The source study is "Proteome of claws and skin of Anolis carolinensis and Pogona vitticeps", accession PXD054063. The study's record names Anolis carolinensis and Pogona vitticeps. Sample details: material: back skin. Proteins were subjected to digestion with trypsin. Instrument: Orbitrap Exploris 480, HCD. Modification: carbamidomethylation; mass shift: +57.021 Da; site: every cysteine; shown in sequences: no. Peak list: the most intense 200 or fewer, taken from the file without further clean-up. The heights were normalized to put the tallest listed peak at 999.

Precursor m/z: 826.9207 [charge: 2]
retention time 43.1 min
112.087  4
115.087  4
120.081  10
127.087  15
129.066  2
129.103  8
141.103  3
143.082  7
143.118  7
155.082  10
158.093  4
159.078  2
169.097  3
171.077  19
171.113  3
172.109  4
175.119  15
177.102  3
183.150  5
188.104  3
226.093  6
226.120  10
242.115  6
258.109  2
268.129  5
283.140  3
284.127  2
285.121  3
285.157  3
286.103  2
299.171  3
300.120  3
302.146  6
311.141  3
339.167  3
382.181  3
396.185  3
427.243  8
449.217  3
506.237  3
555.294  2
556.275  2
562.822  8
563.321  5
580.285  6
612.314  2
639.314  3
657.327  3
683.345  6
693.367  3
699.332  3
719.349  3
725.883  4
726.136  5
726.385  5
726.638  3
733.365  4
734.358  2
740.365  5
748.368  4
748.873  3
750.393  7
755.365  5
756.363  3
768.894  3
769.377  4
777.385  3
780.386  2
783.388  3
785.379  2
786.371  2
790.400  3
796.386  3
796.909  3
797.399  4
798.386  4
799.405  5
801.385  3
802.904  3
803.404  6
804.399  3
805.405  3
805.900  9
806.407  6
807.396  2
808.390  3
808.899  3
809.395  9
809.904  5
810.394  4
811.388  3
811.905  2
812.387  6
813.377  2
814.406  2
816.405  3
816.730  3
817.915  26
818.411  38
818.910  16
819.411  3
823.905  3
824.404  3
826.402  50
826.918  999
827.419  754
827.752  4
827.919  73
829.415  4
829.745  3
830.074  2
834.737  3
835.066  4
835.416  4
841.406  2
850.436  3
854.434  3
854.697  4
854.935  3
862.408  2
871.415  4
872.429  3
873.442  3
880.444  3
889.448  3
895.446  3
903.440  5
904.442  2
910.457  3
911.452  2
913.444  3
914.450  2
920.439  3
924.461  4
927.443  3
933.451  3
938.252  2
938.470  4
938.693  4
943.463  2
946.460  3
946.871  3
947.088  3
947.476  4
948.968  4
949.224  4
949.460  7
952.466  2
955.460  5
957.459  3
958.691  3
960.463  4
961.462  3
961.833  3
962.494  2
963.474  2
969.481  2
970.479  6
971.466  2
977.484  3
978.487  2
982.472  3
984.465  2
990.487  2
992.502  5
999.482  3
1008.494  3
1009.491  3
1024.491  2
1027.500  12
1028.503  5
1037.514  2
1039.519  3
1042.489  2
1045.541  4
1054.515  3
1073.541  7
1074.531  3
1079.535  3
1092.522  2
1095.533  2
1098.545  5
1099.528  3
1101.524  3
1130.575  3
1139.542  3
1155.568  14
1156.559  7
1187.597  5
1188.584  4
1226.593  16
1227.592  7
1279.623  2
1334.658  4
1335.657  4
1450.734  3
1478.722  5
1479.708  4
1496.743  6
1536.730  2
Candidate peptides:
1) VGGGRAGAGGYGLGGFGSR, 99%
Elemental formula: C70H109N25O22 | Calculated monoisotopic mass: 1651.8179 Da | Share of listed intensity explained: 79% | Organism: Pogona vitticeps
Assigned peaks: 112.09 = imm R-NH3 | 120.08 = imm F | 129.07 = int. AG | 129.10 = a2 | 143.12 = int. GL-CO | 158.09 = y1-NH3 | 171.11 = int. GL | 175.12 = y1 | 285.16 = int. GLGG | 302.15 = y3-NH3 | 427.24 = b5 | 449.22 = y4-NH3 | 506.24 = y5-NH3 | 555.29 = b7 | 580.29 = y6 | 683.35 = y15-NH3 2+ | 693.37 = y7 | 733.37 = y8-NH3 | 740.37 = y17-NH3 2+ | 750.39 = y8 | 777.39 = y18 2+ | 817.92 = precursor-H2O 2+ | 818.41 = precursor-NH3 2+ | 818.91 = precursor-NH3 2+ M+1 | 819.41 = precursor-NH3 2+ M+2 | 826.92 = precursor 2+ | 827.42 = precursor 2+ M+1 | 827.92 = precursor 2+ M+2 | 895.45 = y9-H2O | 903.44 = b11 | 904.44 = b11 M+1 | 913.44 = y9 | 914.45 = y9 M+1 | 952.47 = y10-H2O | 960.46 = b12 | 961.46 = b12 M+1 | 970.48 = y10 | 1027.50 = y11 | 1028.50 = y11 M+1 | 1073.54 = b13 | 1098.55 = y12 | 1130.58 = b14 | 1155.57 = y13 | 1187.60 = b15 | 1226.59 = y14 | 1227.59 = y14 M+1 | 1334.66 = b16 | 1335.66 = b16 M+1 | 1478.72 = b18 | 1479.71 = y17-NH3 | 1496.74 = y17 | 1536.73 = y18-NH3